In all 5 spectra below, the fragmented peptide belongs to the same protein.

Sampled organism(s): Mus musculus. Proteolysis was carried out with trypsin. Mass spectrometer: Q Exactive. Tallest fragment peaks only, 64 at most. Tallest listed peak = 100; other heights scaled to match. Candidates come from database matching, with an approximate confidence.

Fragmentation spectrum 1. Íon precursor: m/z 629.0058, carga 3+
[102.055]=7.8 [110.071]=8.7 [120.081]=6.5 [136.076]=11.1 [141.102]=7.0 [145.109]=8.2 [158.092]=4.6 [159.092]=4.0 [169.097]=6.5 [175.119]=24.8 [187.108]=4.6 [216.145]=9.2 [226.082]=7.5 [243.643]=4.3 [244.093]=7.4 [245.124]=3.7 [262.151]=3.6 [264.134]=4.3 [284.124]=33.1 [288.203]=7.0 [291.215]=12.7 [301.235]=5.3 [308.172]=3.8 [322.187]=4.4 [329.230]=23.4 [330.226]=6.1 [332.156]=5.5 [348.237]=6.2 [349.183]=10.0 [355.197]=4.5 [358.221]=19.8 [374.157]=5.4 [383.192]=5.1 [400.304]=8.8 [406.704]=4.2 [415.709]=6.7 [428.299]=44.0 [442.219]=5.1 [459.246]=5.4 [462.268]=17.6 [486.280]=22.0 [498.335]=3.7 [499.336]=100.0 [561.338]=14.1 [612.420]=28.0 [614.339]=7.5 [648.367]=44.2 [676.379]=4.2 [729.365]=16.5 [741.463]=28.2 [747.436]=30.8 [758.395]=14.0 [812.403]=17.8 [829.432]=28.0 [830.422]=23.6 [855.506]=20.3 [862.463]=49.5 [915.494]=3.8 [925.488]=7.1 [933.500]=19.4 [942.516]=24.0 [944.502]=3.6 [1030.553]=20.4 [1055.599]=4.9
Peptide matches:
1. [+144.1021]-GGVQQDTILAEGLHFR 99%
Interpreted peaks:
y1	175.119
y2	322.187
y3	459.246
y6	758.395
y7	829.432
y8	942.516
y9	1055.599
b3	358.221
b4	486.280
b5	614.339
b6	729.365
y1-NH3	158.092
y3-NH3	442.219
y7-NH3++	406.704
b7-H2O	812.403
b8-H2O	925.488
a3	330.226
int(GLH)	308.172
imm. E	102.055
imm. H	110.071
imm. F	120.081
whole tag	145.109

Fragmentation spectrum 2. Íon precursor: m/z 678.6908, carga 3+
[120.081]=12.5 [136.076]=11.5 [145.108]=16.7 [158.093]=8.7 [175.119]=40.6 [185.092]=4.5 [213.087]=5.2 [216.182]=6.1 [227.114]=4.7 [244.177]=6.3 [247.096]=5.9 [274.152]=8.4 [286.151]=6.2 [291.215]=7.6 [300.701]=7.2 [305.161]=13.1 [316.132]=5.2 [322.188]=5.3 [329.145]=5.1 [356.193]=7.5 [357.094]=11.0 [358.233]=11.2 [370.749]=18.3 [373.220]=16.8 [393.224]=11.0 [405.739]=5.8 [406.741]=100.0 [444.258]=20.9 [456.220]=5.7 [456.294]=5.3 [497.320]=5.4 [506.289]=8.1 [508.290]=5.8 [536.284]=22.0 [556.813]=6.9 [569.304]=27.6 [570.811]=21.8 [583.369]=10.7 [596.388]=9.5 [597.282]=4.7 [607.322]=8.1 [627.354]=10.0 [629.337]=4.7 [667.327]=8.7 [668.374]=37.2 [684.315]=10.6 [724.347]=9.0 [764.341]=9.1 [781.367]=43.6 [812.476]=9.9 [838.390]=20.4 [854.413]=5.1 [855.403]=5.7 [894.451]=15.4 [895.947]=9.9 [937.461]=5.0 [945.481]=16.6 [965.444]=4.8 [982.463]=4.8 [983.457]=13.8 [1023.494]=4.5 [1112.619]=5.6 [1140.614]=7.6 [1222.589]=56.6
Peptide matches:
1. [+144.1021]-VLSRPN[+0.9840]AQELPSMYQR 99%
Interpreted peaks:
y1	175.119
y4	597.282
y5	684.315
y6	781.367
y7	894.451
y8	1023.494
y10	1222.589
y15++	895.947
b1	244.177
b4++	300.701
b6	812.476
b6++	406.741
b8++	506.289
b9	1140.614
b9++	570.811
b10++	627.354
y1-NH3	158.093
y2-NH3	286.151
y6-NH3	764.341
b4-NH3	583.369
a1	216.182
a9	1112.619
int(PS)	185.092
int(PN[+0.9840])	213.087
int(PSM)	316.132
int(AQE)	329.145
int(SRPN[+0.9840])	456.220
imm. Y	136.076
whole tag	145.108

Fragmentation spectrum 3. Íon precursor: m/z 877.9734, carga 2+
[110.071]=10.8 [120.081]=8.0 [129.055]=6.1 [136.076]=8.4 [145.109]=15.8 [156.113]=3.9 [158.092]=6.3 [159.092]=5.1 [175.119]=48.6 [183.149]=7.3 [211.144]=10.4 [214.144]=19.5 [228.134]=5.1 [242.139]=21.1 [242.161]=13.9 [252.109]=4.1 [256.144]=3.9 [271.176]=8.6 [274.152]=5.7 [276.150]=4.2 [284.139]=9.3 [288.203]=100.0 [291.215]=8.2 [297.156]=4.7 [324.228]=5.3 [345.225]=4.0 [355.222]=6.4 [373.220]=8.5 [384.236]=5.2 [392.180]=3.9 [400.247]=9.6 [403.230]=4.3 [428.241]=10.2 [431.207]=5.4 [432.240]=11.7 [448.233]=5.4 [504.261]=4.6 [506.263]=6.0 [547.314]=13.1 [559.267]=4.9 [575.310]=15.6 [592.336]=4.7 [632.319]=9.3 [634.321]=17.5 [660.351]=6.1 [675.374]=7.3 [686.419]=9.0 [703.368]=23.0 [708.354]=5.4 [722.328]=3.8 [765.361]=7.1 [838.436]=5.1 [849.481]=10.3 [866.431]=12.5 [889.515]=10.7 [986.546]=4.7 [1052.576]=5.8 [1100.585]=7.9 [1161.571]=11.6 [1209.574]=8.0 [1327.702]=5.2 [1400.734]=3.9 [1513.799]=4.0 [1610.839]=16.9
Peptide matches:
1. [+144.1021]-PWFQYPIIYDIR 99%
Interpreted peaks:
y1	175.119
y2	288.203
y3	403.230
y7	889.515
y8	1052.576
y10	1327.702
b1	242.161
b2	428.241
b3	575.310
b4	703.368
b5	866.431
y1-NH3	158.092
y2-NH3	271.176
a2	400.247
a3	547.314
a4	675.374
a5	838.436
int(PI-CO)	183.149
int(PI)	211.144
int(PII)	324.228
int(IYD)	392.180
imm. F	120.081
imm. Y	136.076
imm. W	159.092
whole tag	145.109

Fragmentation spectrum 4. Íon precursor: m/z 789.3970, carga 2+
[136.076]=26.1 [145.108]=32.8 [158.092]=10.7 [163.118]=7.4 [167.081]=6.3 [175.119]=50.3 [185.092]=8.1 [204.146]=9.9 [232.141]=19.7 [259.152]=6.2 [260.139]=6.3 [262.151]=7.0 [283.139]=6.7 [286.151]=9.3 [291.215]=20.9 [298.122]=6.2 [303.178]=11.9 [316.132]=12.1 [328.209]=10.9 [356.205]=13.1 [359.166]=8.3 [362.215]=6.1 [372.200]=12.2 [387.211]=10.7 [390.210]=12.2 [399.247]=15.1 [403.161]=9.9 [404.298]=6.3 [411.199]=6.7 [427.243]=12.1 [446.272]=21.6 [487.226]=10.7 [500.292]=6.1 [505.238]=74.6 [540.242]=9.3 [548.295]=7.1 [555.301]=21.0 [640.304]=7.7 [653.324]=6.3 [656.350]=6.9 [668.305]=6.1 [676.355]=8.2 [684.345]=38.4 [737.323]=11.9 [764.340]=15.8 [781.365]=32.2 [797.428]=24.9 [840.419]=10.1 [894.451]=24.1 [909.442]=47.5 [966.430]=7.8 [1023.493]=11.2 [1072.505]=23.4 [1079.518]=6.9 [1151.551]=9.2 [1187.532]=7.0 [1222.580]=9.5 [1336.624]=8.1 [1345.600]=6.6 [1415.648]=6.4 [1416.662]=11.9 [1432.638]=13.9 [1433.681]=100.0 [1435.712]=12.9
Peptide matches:
1. [+144.1021]-PNAQELPSMYQR 99%
Interpreted peaks:
y1	175.119
y2	303.178
y6	781.365
y7	894.451
y8	1023.493
y9	1151.551
y10	1222.580
y11	1336.624
b2	356.205
b3	427.243
b4	555.301
b5	684.345
b6	797.428
y1-NH3	158.092
y2-NH3	286.151
y6-NH3	764.340
a2	328.209
a3	399.247
a5	656.350
int(PSM-H2O)	298.122
int(PSM)	316.132
imm. Y	136.076
whole tag	145.108

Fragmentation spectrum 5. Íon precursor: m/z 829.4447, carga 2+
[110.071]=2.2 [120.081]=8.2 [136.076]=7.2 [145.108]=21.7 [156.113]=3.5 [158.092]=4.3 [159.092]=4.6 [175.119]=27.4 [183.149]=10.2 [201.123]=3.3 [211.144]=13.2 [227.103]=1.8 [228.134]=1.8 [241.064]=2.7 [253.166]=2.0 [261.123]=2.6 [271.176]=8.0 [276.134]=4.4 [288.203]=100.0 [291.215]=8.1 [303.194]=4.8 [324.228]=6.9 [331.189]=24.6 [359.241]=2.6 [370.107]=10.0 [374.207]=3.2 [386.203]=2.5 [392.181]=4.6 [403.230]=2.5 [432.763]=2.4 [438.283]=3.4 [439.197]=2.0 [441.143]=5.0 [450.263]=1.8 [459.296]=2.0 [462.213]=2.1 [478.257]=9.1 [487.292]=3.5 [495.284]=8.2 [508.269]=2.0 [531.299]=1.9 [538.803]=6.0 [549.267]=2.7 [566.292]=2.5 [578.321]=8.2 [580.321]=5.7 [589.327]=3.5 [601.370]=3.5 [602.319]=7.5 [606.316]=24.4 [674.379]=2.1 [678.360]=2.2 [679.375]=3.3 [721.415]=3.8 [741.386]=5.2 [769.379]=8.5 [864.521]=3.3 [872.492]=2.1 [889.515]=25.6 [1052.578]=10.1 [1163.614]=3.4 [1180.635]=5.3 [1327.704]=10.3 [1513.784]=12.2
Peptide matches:
1. [+144.1021]-WFQYPIIYDIR 99%
Interpreted peaks:
y1	175.119
y2	288.203
y3	403.230
y4	566.292
y5	679.375
y7	889.515
y8	1052.578
y9	1180.635
y10	1327.704
b1	331.189
b2	478.257
b3	606.316
b4	769.379
y1-NH3	158.092
y2-NH3	271.176
y3-NH3	386.203
y4-NH3	549.267
y7-NH3	872.492
y9-NH3	1163.614
a1	303.194
a2	450.263
a3	578.321
a4	741.386
int(PI-CO)	183.149
int(PI)	211.144
int(YP)	261.123
int(FQ)	276.134
int(PII)	324.228
int(YPI)	374.207
int(IYD)	392.181
int(FQY)	439.197
int(YPII)	487.292
int(PIIYD)	602.319
imm. F	120.081
imm. Y	136.076
imm. W	159.092
whole tag	145.108

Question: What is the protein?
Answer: Prohibitin-2 (Phb2, O35129).

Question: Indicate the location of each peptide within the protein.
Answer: GGVQQDTILAEGLHFR (56-71), PWFQYPIIYDIR (73-84), WFQYPIIYDIR (74-84), VLSRPNAQELPSMYQR (108-123), PNAQELPSMYQR (112-123).

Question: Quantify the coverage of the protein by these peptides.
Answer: covered=44; length=299 residues; coverage=15%